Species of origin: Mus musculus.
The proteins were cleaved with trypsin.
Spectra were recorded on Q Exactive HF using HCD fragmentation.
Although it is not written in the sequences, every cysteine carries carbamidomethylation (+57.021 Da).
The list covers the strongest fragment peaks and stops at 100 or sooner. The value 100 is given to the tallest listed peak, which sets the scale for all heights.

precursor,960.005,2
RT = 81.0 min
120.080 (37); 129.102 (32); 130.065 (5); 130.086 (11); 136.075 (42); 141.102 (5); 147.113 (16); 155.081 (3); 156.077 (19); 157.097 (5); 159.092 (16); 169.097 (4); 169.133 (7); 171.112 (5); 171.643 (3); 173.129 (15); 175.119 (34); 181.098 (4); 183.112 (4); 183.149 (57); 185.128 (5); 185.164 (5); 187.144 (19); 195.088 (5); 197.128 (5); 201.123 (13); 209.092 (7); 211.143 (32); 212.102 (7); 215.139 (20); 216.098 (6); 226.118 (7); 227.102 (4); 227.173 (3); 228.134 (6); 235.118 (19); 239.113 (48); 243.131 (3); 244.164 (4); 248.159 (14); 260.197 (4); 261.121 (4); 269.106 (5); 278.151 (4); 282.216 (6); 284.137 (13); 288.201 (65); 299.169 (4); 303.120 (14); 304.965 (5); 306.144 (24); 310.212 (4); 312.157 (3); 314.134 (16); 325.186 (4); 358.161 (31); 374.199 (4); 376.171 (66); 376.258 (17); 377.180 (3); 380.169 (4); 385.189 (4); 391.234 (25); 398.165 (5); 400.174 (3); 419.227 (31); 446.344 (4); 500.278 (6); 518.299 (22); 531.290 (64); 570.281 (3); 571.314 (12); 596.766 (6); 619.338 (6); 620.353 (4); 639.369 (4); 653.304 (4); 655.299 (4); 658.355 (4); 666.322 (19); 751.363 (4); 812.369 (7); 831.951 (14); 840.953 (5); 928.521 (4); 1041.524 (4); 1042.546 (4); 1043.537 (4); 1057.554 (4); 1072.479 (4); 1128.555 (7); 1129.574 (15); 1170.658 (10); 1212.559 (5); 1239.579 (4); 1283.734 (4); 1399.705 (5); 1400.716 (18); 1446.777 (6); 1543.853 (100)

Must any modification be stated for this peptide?
No.

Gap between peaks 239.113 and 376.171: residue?
A residue mass of 137.059, that of histidine (H), matches the observed gap of 137.058.

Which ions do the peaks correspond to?
136.08: immonium Y; 175.12: y1; 239.11: b2; 288.20: y2; 358.16: b3-H2O; 376.17: b3; 500.28: y4; 571.31: y5; 831.95: y14-H2O++; 840.95: y14++; 928.52: y8; 1057.55: y9; 1170.66: y10; 1283.73: y11; 1446.78: y12; 1543.85: y13

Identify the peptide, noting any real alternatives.
THHPYLLEMLLAPDIR - very strong

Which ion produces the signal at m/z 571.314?
m/z 571.314 corresponds to y5, i.e. the last 5 residues (APDIR), charge 1+.